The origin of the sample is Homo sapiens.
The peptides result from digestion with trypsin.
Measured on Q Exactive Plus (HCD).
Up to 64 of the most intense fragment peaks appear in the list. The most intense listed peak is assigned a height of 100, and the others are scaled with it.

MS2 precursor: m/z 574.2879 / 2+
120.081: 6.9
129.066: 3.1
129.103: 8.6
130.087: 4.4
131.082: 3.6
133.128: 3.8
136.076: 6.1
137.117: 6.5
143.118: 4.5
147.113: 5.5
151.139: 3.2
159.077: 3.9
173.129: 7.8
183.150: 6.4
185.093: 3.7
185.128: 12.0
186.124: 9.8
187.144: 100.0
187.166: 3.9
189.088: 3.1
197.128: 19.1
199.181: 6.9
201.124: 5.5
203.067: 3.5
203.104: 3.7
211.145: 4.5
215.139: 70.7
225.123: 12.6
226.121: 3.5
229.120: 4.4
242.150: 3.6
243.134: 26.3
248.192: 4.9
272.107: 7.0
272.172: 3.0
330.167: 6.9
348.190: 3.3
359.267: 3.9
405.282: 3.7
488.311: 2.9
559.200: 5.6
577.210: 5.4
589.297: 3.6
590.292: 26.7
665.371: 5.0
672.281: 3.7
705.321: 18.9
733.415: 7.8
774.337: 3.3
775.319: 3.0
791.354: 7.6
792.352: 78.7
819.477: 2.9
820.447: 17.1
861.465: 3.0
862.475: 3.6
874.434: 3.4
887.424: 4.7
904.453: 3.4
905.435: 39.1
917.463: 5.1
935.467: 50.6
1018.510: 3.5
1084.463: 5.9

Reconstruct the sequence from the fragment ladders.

The precursor ion (m/z 574.2879, charge 2+) has a neutral mass of 1146.561 Da.

y ladder as read from the C-terminus, with water plus a proton (19.018) as the base:
y1 185.128: +166.110 = R(+10.01)
y2 348.190: +163.062 = Y
y4 590.292: +242.102 = a gap that may be N + Q (this step gives no order)
y5 705.321: +115.029 = D
y6 792.352: +87.031 = S
y7 905.435: +113.083 = L/I
y8 1018.510: +113.075 = L/I
Mass difference, last y ion to MH+: 129.06 = E

Together the steps give ELLSD(242.102 Da)YR[Label:13C(6)15N(4)], with each open stretch written as its mass. L is written for L/I.

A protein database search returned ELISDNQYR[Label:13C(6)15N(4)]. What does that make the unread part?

The gap of 242.102 is NQ, calculated 242.102.
Peptide mass: 1146.554 Da (calculated).

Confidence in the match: very strong
Fragment matches: y1 (185.128); y2 (348.190); y4 (590.292); y5 (705.321); y6 (792.352); y7 (905.435); y8 (1018.510); b2 (243.134); y6-H2O (774.337); y6-NH3 (775.319); y7-H2O (887.424); b2-H2O (225.123); a2 (215.139); int. IS-CO (173.129); int. IS (201.124); int. SD (203.067); immonium Y (136.076)